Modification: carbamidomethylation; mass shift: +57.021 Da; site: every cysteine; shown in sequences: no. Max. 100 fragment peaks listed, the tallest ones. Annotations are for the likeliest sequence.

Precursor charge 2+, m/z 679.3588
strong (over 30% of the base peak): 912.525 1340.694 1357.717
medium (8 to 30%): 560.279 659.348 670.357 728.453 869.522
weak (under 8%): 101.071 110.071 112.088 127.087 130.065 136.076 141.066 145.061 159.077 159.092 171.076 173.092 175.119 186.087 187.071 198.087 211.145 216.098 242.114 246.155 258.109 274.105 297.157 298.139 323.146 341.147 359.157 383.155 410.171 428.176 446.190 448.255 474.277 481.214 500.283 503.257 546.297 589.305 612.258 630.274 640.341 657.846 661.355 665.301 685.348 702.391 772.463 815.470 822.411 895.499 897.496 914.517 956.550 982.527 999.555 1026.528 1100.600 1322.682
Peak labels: 175.119 y1 +R | 474.277 y3 +K(carb)Q | 589.305 y4 +D | 702.391 y5 +I | 815.470 y6 +L | 912.525 y7 +P | 999.555 y8 +S | 500.283 y8^2 | 1100.600 y9 +T | 187.071 b2 +GE | 258.109 b3 +A | 359.157 b4 +T | 446.190 b5 +S | 895.499 y7-17 | 448.255 y7-17^2 | 982.527 y8-17 | 341.147 b4-18 | 428.176 b5-18 | 159.077 a2 | 670.357 precursor-18^2 | 101.071 immonium Q | 112.088 immonium R-17
Proposed sequence: GEATSPLIDK(carb)QR [0.90]
Mods: carbamylation on K10; Error: +2.4 ppm; Bonds covered: 9 of 11; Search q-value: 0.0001; Protein: Aconitate hydratase B (acnB, Q9I2V5); Location: 74-85; Species: Pseudomonas aeruginosa; Order taken from the database: G1-E2, K10-Q11

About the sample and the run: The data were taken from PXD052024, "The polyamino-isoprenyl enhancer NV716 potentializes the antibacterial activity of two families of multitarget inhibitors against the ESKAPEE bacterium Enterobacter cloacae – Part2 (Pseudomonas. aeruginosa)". The sample comes from Pseudomonas aeruginosa BWHPSA046. Sample details: strain: PAO1; material: total cell lysate; extract: streptavidin enrichment of desthiobiotin-clicked proteins. Peptides were produced with trypsin as the protease. Recorded on Q Exactive Plus. Where isotope peaks gave a fragment's charge, it was converted to its singly charged m/z.